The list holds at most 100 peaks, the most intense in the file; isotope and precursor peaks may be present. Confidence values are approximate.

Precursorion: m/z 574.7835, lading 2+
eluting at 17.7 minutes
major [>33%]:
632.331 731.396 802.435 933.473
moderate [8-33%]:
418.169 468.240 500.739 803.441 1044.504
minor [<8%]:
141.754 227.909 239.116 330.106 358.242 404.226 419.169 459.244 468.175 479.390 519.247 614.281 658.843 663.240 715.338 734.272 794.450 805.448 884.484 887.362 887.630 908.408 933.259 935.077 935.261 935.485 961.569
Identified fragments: 330.106 -> b3-NH3 | 404.226 -> y3 | 418.169 -> b4 | 419.169 -> b4 13C | 519.247 -> y4 | 632.331 -> y5 | 731.396 -> y6 | 802.435 -> y7 | 803.441 -> y7 13C | 933.473 -> y8
Top candidate: NTMAVLDTQR
Confidence in the match: 99%
Alternatives: none close
Mods: none
Elemental formula: C46H81N15O17S
Precursor error: -11.4 ppm
Intensity explained: 73%
Backbone bonds with an ion: 6 of 9
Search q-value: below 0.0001
From protein: RhoGAP-domain-containing protein (PDIGIT_LOCUS7163, A0A9W4UEZ5)
Taxon: Periconia digitata
Residues whose order the peaks leave open: N1-T2, T8-R10

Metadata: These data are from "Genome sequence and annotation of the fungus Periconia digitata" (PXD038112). Sample source (organism): Periconia digitata. Sample conditions: strain: Y3 (CNCM I-4278); material: mycelium. Enzymatic digestion was performed using trypsin. Instrument = timsTOF Pro.